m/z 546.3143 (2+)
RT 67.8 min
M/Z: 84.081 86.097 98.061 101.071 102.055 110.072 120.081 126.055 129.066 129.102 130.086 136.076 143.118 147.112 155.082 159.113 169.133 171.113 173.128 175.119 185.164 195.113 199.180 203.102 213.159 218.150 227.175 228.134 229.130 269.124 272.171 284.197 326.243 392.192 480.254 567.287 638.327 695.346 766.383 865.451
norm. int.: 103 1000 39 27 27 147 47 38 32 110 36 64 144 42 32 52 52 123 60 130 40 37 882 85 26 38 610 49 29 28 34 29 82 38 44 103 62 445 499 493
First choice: LIVAGASAYAR
How sure: 0.99
Modifications: none; Formula: C49H82N14O14; Monoisotopic mass: 1090.6135 Da; Precursor error: +0.5 ppm; Intensity explained: 83%; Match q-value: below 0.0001; Order taken from the database: A8-A10
Fragment annotation:
Imm-L/I 86.097
a2 199.180
b2 227.175
y8 766.383
y9 865.451
y7 695.346
int VA-CO 143.118
y1 175.119
int VA 171.113
y5 567.287
b3 326.243
Imm-Y 136.076
y6 638.327
int VAG 228.134
y4 480.254
int IV-CO 185.164
y3-NH3 392.192
int AG 129.066
y2-NH3 229.130
int IVA 284.197
int AG-CO 101.071
int IV 213.159

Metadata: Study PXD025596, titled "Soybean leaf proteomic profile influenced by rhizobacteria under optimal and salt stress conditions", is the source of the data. Species: Glycine max. Sample details: material: leaf; setting: growth chamber, vermiculite; time: 28 days after planting. The protease here was trypsin. The mass spectrometer was Q Exactive HF.